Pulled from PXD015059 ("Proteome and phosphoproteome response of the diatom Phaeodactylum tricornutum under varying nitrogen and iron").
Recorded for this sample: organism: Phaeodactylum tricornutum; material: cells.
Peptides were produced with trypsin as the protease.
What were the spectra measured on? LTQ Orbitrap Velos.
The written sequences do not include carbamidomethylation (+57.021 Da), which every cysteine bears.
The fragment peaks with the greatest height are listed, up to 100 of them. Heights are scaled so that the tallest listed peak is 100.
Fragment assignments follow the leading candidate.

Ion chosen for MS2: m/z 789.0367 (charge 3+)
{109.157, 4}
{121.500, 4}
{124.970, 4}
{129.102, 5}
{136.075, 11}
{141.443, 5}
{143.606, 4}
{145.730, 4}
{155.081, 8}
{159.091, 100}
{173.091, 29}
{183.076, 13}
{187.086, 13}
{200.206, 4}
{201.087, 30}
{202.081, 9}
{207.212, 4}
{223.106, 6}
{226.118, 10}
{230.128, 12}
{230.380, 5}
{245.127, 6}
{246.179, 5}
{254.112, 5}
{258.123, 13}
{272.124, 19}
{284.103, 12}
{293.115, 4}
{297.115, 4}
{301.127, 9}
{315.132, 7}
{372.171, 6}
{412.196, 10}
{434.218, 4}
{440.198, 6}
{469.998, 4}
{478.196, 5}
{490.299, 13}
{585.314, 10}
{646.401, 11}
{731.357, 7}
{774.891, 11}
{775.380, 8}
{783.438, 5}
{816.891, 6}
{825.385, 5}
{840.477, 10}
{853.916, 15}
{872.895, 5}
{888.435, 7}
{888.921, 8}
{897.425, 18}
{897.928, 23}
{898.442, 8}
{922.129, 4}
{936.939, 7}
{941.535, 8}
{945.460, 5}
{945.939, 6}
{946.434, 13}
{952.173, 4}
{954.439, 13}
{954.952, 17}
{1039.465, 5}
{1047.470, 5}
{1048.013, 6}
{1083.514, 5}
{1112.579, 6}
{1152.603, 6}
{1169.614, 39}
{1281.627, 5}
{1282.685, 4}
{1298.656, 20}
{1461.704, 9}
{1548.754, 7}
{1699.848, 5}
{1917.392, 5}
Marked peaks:
* 129.102 = y1-H2O
* 136.075 = imm. Y
* 159.091 = imm. W
* 173.091 = a2
* 183.076 = b2-H2O
* 201.087 = b2
* 202.081 = int(NS)
* 230.128 = int(AW-CO)
* 245.127 = int(PF)
* 246.179 = y2
* 254.112 = b3-H2O
* 258.123 = int(AW)
* 272.124 = b3
* 301.127 = int(WN)
* 440.198 = b4-H2O
* 490.299 = y4
* 585.314 = y11^2
* 646.401 = y5
* 731.357 = y13^2
* 774.891 = y14^2
* 816.891 = y15-NH3^2
* 840.477 = y7
* 853.916 = y16^2
* 888.435 = y17-H2O^2
* 888.921 = y17-NH3^2
* 897.425 = y17^2
* 897.928 = y17^2 isotope
* 941.535 = y8
* 945.460 = y18-H2O^2
* 945.939 = y18-NH3^2
* 946.434 = y18-NH3^2 isotope
* 954.439 = y18^2
* 1112.579 = y10
* 1152.603 = y11-NH3
* 1169.614 = y11
* 1281.627 = y12-NH3
* 1298.656 = y12
* 1461.704 = y13
* 1548.754 = y14
Best candidate: EAAWNSGTSYEGGNTGHRPFVK
Chance of being right: 99%
Runners-up: n/a
Theoretical neutral mass: 2364.0883 Da
Cleavages seen: 15 of 21
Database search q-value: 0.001
Order taken from the database: E1-A2, G7-T8, G13-N14, G16-H17, P19-F20, V21-K22